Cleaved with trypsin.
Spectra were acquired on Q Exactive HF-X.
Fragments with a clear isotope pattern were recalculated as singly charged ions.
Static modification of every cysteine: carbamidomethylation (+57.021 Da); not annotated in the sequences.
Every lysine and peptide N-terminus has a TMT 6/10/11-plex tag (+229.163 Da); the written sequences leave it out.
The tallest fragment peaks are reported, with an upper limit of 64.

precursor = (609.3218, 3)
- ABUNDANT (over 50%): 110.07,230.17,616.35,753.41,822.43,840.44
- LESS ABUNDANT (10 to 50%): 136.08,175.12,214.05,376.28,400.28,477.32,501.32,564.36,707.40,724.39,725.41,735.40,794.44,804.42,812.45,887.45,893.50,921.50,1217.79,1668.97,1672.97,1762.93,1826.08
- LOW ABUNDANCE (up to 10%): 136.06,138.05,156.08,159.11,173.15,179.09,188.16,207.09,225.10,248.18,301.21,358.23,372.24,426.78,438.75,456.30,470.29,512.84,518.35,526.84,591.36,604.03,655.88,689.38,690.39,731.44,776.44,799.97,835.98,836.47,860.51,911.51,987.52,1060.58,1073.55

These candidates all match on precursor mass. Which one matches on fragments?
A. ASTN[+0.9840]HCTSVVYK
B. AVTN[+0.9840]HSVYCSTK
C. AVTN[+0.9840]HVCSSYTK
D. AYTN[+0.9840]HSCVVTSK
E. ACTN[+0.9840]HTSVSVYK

Option B. The b and y ion matches total 2 for A, 12 for B, 8 for C, 3 for D and 2 for E.

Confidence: 99%
Labelled peaks:
immonium H	110.07
immonium Y	136.08
internal HS-18	207.09
internal HS	225.10
cleaved tag	230.17
b1	301.21
y1	376.28
b2	400.28
y2	477.32
b3	501.32
y3	564.36
b4	616.35
y4	724.39
a5	725.41
b5-18	735.40
b5	753.41
a6	812.45
b6-18	822.43
b6	840.44
y5	887.45
b7-18	921.50
y7	1073.55